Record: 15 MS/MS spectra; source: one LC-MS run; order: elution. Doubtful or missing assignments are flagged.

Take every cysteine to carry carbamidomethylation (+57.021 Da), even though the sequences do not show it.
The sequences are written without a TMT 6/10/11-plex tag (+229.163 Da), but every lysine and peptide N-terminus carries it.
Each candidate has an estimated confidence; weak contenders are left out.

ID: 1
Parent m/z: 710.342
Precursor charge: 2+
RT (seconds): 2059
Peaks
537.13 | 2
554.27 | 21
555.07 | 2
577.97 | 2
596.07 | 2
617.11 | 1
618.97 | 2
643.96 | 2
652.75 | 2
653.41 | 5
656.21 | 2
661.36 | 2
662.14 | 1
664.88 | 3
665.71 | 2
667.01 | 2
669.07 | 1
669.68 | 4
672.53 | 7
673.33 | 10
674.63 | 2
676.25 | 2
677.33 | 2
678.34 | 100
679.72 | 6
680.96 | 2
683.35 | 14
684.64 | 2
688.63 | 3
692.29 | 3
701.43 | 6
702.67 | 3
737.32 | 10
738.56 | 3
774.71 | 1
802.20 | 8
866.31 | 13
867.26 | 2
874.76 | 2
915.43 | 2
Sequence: SSAM(ox)DEPPANR
Estimated probability: 60%
Peak identities: y5 554.27, y6 683.35, b5 737.32, b6 866.31, b6 13C 867.26

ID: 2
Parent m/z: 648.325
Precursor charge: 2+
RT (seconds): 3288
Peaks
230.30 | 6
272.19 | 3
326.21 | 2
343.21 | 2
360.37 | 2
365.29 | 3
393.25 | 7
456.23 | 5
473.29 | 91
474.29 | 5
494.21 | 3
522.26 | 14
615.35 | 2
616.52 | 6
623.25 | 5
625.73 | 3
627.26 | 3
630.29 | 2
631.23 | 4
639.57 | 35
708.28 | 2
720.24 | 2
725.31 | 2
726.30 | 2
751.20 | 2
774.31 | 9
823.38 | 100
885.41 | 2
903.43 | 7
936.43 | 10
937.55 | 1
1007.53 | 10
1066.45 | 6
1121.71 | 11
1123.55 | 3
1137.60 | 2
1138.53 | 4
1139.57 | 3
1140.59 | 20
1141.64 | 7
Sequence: YEEGDIANR
Estimated probability: 99%
Peak identities: y2-NH3 272.19, y3-NH3 343.21, y3 360.37, a1 365.29, b1 393.25, y4-NH3 456.23, y4 473.29, y4 13C 474.29, a2 494.21, b2 522.26, a3 623.25, y6-H2O 627.26, precursor-H2O++ 639.57, b4 708.28, y7 774.31, b5 823.38, y8-H2O 885.41, y8 903.43, b6 936.43, b6 13C 937.55, b7 1007.53, b8 1121.71

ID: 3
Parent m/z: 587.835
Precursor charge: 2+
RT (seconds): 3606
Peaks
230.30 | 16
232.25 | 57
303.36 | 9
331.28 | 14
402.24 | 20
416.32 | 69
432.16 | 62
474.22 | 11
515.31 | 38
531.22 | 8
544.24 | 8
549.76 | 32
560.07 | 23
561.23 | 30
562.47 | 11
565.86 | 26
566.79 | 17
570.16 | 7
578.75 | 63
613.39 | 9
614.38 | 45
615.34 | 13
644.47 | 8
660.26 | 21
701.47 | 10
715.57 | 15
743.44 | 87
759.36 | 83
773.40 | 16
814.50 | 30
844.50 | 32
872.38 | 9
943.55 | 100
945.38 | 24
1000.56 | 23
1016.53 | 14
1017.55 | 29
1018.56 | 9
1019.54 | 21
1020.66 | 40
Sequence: TALVEAEGR
Estimated probability: 99%
Peak identities: y2 232.25, a1 303.36, b1 331.28, b2 402.24, y4 432.16, b3 515.31, y5-NH3 544.24, y5 561.23, precursor-H2O++ 578.75, b4 614.38, b4 13C 615.34, y6 660.26, b5 743.44, y7 773.40, b6 814.50, y8 844.50, b7 943.55, b8 1000.56

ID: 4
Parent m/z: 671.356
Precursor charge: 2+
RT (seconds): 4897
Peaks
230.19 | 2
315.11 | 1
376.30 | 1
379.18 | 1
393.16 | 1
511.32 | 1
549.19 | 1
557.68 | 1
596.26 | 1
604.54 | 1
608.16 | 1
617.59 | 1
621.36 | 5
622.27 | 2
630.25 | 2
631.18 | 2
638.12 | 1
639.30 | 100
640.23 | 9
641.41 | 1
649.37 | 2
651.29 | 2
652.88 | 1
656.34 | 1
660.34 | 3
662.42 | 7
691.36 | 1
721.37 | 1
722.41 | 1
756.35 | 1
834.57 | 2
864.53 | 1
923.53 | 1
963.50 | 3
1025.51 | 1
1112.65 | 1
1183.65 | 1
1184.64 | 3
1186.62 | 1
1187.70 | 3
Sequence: YSQLLEM(ox)GR
Estimated probability: 90%
Peak identities: y3 379.18, y5 621.36, y5 13C 622.27, precursor-H2O++ 662.42, b6 963.50

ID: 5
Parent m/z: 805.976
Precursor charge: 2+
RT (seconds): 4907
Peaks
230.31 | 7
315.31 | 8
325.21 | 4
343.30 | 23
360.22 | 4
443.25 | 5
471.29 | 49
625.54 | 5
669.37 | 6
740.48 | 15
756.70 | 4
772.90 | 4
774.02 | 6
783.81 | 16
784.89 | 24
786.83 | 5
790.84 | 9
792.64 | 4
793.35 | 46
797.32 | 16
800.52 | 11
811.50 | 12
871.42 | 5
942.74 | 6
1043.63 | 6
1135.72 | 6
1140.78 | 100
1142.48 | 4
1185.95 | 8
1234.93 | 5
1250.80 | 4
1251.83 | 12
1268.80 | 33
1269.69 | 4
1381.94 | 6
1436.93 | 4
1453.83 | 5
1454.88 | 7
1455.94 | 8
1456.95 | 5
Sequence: IQPTAAPVQVTTR
Estimated probability: 99%
Peak identities: a1 315.31, b1 343.30, y3-NH3 360.22, a2 443.25, b2 471.29, b4 669.37, b5 740.48, precursor-H2O++ 797.32, y7 800.52, b6 811.50, y8 871.42, y10 1043.63, b9 1135.72, y11 1140.78, b10 1234.93, y12-H2O 1250.80, y12-NH3 1251.83, y12 1268.80, y12 13C 1269.69, b12 1436.93

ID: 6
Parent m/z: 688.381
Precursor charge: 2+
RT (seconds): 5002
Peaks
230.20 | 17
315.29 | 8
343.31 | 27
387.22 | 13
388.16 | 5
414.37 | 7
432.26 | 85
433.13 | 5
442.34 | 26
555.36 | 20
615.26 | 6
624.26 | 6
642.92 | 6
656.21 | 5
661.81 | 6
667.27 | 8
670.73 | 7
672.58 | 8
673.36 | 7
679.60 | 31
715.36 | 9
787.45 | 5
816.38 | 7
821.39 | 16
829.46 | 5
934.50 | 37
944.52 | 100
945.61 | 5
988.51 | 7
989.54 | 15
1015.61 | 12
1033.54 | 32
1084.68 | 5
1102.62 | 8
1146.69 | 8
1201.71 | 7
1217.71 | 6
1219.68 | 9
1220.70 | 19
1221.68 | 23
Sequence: LVLCNDASVR
Estimated probability: 99%
Peak identities: a1 315.29, b1 343.31, y4 432.26, y4 13C 433.13, b2 442.34, b3 555.36, precursor-H2O++ 679.60, b4 715.36, y7 821.39, b5 829.46, y8 934.50, b6 944.52, b6 13C 945.61, b7 1015.61, y9 1033.54, b8-H2O 1084.68, b8 1102.62, b9 1201.71

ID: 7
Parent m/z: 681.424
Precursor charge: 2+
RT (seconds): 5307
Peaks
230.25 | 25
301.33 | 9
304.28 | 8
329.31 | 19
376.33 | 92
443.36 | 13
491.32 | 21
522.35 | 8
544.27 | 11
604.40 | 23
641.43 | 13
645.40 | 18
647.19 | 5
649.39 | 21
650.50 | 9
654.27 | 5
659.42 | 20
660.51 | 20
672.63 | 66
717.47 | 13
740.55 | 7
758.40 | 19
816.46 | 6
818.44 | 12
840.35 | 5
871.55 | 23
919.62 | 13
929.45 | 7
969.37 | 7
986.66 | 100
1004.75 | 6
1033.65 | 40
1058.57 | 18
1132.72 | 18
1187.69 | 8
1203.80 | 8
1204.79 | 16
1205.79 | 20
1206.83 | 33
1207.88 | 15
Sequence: VNTTLIDK
Estimated probability: 99%
Peak identities: a1 301.33, b1 329.31, y1 376.33, b2 443.36, y2 491.32, b3 544.27, y3 604.40, b4 645.40, precursor-H2O++ 672.63, y4 717.47, b5-H2O 740.55, b5 758.40, y5 818.44, b6 871.55, y6 919.62, b7 986.66, y7 1033.65

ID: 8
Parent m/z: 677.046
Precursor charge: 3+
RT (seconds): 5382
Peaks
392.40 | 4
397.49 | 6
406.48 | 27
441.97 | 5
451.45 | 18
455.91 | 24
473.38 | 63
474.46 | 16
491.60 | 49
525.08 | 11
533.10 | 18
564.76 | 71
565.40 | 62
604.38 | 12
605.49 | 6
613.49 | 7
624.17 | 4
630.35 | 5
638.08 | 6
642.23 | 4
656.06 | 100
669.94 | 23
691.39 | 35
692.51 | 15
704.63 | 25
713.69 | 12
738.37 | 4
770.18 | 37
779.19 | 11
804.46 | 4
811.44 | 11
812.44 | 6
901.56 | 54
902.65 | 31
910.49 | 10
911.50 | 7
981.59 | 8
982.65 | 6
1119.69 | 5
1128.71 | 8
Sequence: TEITHVAM(ox)PISMPK
Estimated probability: 99%
Peak identities: b5++ 406.48, y6++ 451.45, b6++ 455.91, y2 473.38, y2 13C 474.46, b7++ 491.60, y7++ 525.08, b8++ 564.76, y3 604.38, y3 13C 605.49, b9++ 613.49, b10++ 669.94, y4 691.39, y4 13C 692.51, b11-H2O++ 704.63, b11++ 713.69, b12-H2O++ 770.18, b12++ 779.19, y5 804.46, b5 811.44, b5 13C 812.44, y6 901.56, y6 13C 902.65, b6 910.49, b6 13C 911.50, b7 981.59, b7 13C 982.65, y8 1119.69, b8 1128.71

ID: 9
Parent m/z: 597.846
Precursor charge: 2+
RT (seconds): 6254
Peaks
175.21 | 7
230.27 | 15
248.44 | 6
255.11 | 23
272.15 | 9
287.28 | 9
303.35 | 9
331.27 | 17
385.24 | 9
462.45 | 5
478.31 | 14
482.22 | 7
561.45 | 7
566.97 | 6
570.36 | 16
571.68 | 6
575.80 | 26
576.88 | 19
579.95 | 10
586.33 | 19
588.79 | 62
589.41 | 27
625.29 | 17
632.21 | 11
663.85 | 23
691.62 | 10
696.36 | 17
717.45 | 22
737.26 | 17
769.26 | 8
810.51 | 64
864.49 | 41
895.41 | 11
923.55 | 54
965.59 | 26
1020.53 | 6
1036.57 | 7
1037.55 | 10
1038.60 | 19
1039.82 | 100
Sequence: TFFANLPR
Estimated probability: 99%
Peak identities: y1 175.21, y2-NH3 255.11, y2 272.15, a1 303.35, b1 331.27, y3 385.24, b2 478.31, y4-NH3 482.22, y5 570.36, precursor-H2O++ 588.79, b3 625.29, b4 696.36, y6 717.45, b5 810.51, y7 864.49, b6 923.55, b7 1020.53

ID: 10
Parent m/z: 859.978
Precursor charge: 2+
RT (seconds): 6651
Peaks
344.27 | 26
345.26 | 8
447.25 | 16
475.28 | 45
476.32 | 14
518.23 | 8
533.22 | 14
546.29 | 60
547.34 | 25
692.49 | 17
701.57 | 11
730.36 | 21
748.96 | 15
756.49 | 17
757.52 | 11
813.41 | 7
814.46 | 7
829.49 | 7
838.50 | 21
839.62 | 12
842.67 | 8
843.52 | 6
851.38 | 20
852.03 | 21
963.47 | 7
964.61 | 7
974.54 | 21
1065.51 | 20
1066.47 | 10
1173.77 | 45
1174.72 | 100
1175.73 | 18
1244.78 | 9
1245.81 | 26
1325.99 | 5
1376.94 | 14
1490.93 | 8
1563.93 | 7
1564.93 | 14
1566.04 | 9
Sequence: NMAPLTPGTLVYGR
Estimated probability: 90%
Peak identities: b1 344.27, a2 447.25, b2 475.28, a3 518.23, b3 546.29, b3 13C 547.34, b5 756.49, b5 13C 757.52, a6 829.49, y9 963.47, y11 1173.77, y12 1244.78

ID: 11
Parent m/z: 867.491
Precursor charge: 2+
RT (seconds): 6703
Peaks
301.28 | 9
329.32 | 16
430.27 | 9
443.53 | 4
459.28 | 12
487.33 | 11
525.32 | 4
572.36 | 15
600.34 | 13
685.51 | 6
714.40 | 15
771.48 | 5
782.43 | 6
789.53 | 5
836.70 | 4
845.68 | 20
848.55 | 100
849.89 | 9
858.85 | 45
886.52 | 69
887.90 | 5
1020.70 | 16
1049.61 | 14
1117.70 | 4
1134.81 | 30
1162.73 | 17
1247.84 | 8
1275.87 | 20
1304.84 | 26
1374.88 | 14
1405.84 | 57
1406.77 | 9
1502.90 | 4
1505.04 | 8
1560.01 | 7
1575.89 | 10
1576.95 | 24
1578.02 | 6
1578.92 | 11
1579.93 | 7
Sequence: VTGLNGDYLIVQGR
Estimated probability: 99%
Peak identities: a1 301.28, b1 329.32, b2 430.27, y4 or a3 459.28, b3 487.33, y5 572.36, b4 600.34, y6 685.51, b5 714.40, b6 771.48, y7 848.55, precursor-H2O++ 858.85, b7 886.52, y9 1020.70, b8 1049.61, y10-NH3 1117.70, y10 1134.81, b9 1162.73, y11 1247.84, b10 1275.87, y12 1304.84, b11 1374.88, y13 1405.84, y13 13C 1406.77, b12 1502.90, b13 1560.01

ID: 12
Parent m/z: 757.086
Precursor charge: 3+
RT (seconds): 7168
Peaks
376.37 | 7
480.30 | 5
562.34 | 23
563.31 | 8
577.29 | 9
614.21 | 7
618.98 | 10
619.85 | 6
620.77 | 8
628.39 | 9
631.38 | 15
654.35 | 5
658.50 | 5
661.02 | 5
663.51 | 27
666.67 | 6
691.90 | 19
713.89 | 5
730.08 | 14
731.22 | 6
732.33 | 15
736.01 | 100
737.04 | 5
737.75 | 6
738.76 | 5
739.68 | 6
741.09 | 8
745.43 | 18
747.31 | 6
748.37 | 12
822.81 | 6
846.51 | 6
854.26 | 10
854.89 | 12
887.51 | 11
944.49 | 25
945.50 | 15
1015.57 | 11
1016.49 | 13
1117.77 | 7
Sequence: M(ox)ADALVIASHAGPLDWK
Estimated probability: 99%
Peak identities: y1 376.37, y2 562.34, y8++ 577.29, b10-H2O++ 618.98, b11-H2O++ 654.35, b11++ 663.51, b12++ 691.90, b5 747.31, b6 846.51, b15++ 854.89, y5 887.51, y6 944.49, y6 13C 945.50, y7 1015.57

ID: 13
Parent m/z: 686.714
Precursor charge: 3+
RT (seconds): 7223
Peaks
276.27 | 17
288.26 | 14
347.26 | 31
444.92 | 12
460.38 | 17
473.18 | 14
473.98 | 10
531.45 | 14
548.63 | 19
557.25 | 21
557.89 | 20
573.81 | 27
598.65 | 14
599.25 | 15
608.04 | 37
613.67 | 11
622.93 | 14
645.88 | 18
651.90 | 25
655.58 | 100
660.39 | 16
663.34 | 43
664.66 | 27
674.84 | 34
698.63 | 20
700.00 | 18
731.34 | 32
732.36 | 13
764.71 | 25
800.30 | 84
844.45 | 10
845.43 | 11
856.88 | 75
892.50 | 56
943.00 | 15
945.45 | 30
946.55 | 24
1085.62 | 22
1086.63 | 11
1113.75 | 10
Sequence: YAAGAPAGGPATLAEALATR
Estimated probability: 99%
Peak identities: y2 276.27, y3 347.26, b8++ 444.92, y4 460.38, y9++ or b9++ 473.18, y5 531.45, b11++ or y11++ 557.25, b12++ 608.04, b13-H2O++ 655.58, y6 660.39, b5 663.34, b13++ 664.66, y15++ 698.63, b14++ 700.00, y7 731.34, y7 13C 732.36, b15++ 764.71, b16++ 800.30, y8 844.45, b17++ 856.88, b19++ 943.00, y9 or b9 945.45, y11 or b11 1113.75

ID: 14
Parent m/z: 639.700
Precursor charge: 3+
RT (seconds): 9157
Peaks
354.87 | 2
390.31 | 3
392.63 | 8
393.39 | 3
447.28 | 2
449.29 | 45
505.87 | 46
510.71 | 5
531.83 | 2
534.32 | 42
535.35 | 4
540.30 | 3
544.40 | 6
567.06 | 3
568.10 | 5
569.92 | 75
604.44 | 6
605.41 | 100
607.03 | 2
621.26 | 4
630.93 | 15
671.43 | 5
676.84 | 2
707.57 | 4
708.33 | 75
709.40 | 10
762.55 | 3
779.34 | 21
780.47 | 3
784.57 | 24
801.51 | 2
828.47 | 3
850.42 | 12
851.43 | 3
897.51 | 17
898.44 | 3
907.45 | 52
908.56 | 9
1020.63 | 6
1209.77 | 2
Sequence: GVVEGIILGAAPAFMSR
Estimated probability: 99%
Peak identities: y6++ 354.87, y7++ 390.31, b6++ 392.63, b7++ 449.29, b8++ 505.87, y10++ 510.71, b9++ 534.32, y4 540.30, b10++ 569.92, b11++ 605.41, b5 671.43, y6 708.33, y6 13C 709.40, y7 779.34, y7 13C 780.47, b6 784.57, b15++ 828.47, y8 850.42, y8 13C 851.43, b7 897.51, b7 13C 898.44, y9 907.45, y9 13C 908.56, y10 1020.63, b11 1209.77

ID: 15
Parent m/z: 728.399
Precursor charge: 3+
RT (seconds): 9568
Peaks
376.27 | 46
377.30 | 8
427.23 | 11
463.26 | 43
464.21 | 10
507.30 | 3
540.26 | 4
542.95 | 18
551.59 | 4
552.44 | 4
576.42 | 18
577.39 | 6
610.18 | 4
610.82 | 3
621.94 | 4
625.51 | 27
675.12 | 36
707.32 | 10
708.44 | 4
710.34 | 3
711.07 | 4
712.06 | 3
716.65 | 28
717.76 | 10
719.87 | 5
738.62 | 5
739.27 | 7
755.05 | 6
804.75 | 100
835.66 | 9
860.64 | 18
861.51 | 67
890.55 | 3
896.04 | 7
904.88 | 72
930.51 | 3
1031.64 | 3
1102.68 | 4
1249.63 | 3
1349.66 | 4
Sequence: QENDTLTAFVQMLSK
Estimated probability: 99%
Peak identities: y1 376.27, y1 13C 377.30, y2 463.26, y2 13C 464.21, b7-H2O++ 507.30, b8-H2O++ 542.95, y3 576.42, y3 13C 577.39, b9++ 625.51, b10++ 675.12, y4 707.32, y4 13C 708.44, b4 716.65, b4 13C 717.76, b12++ 804.75, y5 835.66, b14++ 904.88, b6 930.51, b7 1031.64, b8 1102.68, b9 1249.63

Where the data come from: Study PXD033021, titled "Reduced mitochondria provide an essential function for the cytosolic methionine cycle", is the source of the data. Organism of origin: Paratrimastix pyriformis. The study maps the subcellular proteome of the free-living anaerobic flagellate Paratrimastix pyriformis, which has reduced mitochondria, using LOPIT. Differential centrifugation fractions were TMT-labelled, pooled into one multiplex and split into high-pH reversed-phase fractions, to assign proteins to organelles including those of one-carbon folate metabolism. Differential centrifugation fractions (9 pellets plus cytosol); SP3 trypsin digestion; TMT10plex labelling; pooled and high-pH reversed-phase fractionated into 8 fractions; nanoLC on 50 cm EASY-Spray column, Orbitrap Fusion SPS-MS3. Sample conditions: material: cells; tmt channels: differential centrifugation subcellular fractions (LOPIT). The protease used was trypsin. The mass spectrometer used was Orbitrap Fusion, with CID as the fragmentation method. Expect fragment mass errors of up to 0.5 m/z.